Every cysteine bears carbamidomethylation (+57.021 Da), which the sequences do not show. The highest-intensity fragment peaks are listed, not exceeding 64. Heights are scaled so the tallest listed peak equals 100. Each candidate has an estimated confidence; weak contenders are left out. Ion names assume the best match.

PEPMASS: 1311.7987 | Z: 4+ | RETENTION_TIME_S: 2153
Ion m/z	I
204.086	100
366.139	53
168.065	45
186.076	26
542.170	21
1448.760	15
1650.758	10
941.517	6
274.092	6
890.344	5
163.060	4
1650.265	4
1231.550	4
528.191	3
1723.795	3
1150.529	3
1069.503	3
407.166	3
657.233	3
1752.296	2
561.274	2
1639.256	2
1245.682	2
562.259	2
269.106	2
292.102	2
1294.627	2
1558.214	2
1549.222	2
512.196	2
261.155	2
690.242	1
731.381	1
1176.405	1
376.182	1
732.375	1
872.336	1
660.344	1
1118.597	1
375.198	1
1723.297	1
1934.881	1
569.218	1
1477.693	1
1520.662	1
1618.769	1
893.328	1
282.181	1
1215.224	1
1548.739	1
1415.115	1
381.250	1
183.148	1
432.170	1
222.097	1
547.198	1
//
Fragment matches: 261.155 is y3+ | 375.198 is y4+ | 561.274 is y5+ | 660.344 is y6+ | 731.381 is y7+ | 941.517 is y9+ | 269.106 is b2+ | 432.170 is b3+ | 547.198 is b4+ | 890.344 is b7+ | 872.336 is b7-H2O+ | 168.065 is ox HexNAc-2H2O | 186.076 is ox HexNAc-H2O | 204.086 is ox HexNAc | 274.092 is ox NeuAc-H2O | 292.102 is ox NeuAc | 366.139 is ox HexHexNAc | 512.196 is ox HexHexNAcFuc | 528.191 is ox Hex2HexNAc | 657.233 is ox HexHexNAcNeuAc | 1650.265 is Y1++ | 1723.297 is Y1+Fuc++ | 282.181 is internal PIA | 381.250 is internal VPIA | 1650.758 is Y1++ iso1 | 1723.795 is Y1+Fuc++ iso1
Likeliest peptide: MHYDQSQPPYYN(HexNAc3Hex5Fuc1NeuAc2)VTAM(ox)NVPIAVWNGGK (highly likely, 90%)
Elemental formula: C221H335N41O101S2
Calculated mass: 5243.1779 Da
Cleavages seen: 10 of 26
Observed mass: 5243.166 Da

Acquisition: Proteolysis was carried out with trypsin. Fragmentation technique: HCD.